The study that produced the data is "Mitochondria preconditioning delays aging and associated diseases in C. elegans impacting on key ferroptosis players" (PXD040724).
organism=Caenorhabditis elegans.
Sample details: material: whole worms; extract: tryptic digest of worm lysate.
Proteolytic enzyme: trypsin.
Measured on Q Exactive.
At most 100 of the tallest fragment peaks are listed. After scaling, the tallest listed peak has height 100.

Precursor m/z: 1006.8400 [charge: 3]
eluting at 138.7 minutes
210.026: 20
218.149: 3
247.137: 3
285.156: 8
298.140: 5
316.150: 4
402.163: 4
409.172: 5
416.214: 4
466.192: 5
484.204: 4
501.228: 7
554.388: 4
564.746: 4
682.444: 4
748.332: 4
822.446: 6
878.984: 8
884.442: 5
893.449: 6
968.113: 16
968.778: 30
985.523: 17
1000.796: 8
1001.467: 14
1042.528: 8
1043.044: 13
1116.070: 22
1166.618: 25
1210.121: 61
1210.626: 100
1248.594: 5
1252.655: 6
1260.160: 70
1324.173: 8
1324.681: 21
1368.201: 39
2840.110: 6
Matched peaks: 218.149 (y2 +AK), 1042.528 (y9), 1252.655 (y11 +PL), 1116.070 (y19++), 1166.618 (y20++ +T), 1210.121 (y21++ +S), 1324.173 (y23++ +EV), 285.156 (b3 +VGQ), 501.228 (b5 +SE), 484.204 (b5-NH3), 298.140 (internal-SEV-H2O), 316.150 (internal-SEV), 402.163 (internal-GQSE), 1210.626 (y21++ 13C), 1324.681 (y23++ 13C)
Match: VGQSEVSTFDNVIYRAPLTTC(cam)YSLVAK
Probability: 90%
Not ruled out: none
Mods: carbamidomethylation on C21
Monoisotopic mass: 3017.5168 Da
Precursor mass error: -6.2 ppm
Explained intensity: 49%
Protein match: Vitellogenin-3 (vit-3, Q9N4J2)
Neutral mass: 3017.498 Da
Residues the ladder does not order: V1-Q3, F9-A16, P17-L18, T19-V25, A26-K27